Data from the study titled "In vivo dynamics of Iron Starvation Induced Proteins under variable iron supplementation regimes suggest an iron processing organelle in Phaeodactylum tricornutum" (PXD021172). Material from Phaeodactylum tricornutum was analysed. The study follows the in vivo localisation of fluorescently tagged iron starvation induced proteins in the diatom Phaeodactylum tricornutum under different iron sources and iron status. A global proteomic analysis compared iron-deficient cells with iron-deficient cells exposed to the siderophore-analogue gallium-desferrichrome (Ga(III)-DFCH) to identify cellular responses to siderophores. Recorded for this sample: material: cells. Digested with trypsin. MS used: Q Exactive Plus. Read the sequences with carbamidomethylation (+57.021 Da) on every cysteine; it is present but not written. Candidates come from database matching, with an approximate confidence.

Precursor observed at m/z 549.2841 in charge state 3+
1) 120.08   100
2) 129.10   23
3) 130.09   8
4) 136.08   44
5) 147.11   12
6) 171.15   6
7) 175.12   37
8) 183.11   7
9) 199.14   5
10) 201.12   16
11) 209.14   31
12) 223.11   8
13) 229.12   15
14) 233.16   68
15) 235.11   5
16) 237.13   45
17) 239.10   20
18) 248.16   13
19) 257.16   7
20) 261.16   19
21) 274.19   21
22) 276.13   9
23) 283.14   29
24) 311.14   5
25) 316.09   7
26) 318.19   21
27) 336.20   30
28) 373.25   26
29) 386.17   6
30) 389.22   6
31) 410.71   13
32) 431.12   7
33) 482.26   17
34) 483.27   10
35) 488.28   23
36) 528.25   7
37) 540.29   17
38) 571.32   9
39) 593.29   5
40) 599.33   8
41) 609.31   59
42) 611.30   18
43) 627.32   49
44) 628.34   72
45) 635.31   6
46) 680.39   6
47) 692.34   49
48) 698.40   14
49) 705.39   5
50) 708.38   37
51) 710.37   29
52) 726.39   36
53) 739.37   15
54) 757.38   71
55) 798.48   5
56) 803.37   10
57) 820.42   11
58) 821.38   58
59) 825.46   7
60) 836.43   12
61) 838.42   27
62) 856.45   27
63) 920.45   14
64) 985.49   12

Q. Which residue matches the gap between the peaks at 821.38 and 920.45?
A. They sit 99.07 apart, and that matches valine (V) (residue mass 99.07).

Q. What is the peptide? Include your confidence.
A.
- HVVFGSVVEGM(ox)DVVR (confident)

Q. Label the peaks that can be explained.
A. 175.12 = y1+ | 274.19 = y2+ | 373.25 = y3+ | 488.28 = y4+ | 635.31 = y5+ | 692.34 = y6+ | 821.38 = y7+ | 920.45 = y8+ | 237.13 = b2+ | 336.20 = b3+ | 483.27 = b4+ | 540.29 = b5+ | 627.32 = b6+ | 726.39 = b7+ | 825.46 = b8+ | 257.16 = y2-NH3+ | 571.32 = y5-CH4SO+ | 628.34 = y6-CH4SO+ | 757.38 = y7-CH4SO+ | 803.37 = y7-H2O+ | 856.45 = y8-CH4SO+ | 318.19 = b3-H2O+ | 609.31 = b6-H2O+ | 708.38 = b7-H2O+ | 209.14 = a2+ | 599.33 = a6+ | 698.40 = a7+ | 171.15 = internal-VV-CO | 199.14 = internal-VV | 201.12 = internal-VE-CO | 229.12 = internal-VE | 120.08 = imm F
Probably mixed in: LFQVEYATK/2 at m/z 549.80, with 147.11 = y1+ | 248.16 = y2+ | 261.16 = b2+ | 389.22 = b3+ | 482.26 = y4+ | 611.30 = y5+ | 710.37 = y6+ | 838.42 = y7+ | 985.49 = y8+